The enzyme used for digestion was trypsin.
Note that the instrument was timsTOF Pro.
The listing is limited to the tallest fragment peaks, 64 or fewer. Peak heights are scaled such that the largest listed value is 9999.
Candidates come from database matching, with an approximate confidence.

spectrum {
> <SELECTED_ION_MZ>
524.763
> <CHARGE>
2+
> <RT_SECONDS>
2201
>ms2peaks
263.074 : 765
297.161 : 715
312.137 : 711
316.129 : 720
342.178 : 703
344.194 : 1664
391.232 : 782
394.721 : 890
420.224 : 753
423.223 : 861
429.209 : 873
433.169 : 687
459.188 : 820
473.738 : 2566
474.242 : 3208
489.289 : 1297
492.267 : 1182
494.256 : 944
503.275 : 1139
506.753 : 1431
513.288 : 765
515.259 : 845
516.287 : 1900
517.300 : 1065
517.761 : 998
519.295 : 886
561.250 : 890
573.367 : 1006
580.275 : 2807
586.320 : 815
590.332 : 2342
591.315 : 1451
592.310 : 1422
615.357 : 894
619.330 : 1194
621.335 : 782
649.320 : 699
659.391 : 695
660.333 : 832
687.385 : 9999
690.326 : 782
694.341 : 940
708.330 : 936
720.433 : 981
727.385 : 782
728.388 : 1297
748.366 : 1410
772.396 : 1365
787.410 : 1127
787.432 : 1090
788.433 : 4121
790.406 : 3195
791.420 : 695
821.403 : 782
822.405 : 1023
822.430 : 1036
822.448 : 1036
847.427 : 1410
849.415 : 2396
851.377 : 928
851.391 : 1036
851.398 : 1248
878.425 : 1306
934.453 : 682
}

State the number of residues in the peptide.
Its length is 9 residues.

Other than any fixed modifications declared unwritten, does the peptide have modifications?
Nope.

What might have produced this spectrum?
1. EMTPAQLMK | 99%

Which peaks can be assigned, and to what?
m/z 344.194: y6++
m/z 391.232: y3
m/z 394.721: y7++
m/z 459.188: b4
m/z 519.295: y4
m/z 590.332: y5
m/z 687.385: y6
m/z 788.433: y7